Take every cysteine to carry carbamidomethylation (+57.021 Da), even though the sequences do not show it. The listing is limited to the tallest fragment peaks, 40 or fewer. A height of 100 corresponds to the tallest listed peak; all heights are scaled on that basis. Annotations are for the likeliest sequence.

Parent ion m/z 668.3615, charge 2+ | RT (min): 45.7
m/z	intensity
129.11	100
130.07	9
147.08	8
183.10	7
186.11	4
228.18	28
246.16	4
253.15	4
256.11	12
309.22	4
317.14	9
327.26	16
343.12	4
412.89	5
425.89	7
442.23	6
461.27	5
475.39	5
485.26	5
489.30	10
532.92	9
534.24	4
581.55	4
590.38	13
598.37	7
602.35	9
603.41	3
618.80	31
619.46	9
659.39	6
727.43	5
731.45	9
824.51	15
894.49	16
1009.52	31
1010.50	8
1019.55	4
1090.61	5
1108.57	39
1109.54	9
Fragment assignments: [(129.11, "y1-H2O"), (1108.57, "y10"), (1009.52, "y9"), (618.80, "y11++"), (228.18, "b2"), (894.49, "y8"), (327.26, "b3"), (489.30, "y5"), (602.35, "y6"), (1109.54, "y10 isotope"), (317.14, "y3"), (731.45, "y7"), (147.08, "y1"), (1010.50, "y9 isotope"), (442.23, "b4"), (659.39, "prec-H2O++"), (246.16, "y2"), (309.22, "b3-H2O"), (1019.55, "b9"), (603.41, "y6 isotope")]
Peptide: VKVDYEIGDAVK
ID confidence: near certain
Modifications: none
Precursor mass error: +0.2 ppm
Share of listed intensity explained: 72%
Protein match: Transcription termination/antitermination protein NusG (nusG, A0ABU5LRY9)
Protein positions: 120-131
Neutral mass: 1334.708 Da

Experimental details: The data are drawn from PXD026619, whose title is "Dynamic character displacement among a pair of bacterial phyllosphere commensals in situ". The study's record names Rhizobium sp. Leaf68 and Sphingomonas sp. Leaf257. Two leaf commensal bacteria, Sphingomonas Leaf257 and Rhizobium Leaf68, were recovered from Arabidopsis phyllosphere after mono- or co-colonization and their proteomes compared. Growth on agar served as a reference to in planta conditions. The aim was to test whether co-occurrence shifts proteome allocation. Proteolytic enzyme: trypsin. Recorded with HCD fragmentation (instrument: Orbitrap Fusion). The fragment scans are low resolution (about ±0.5 m/z).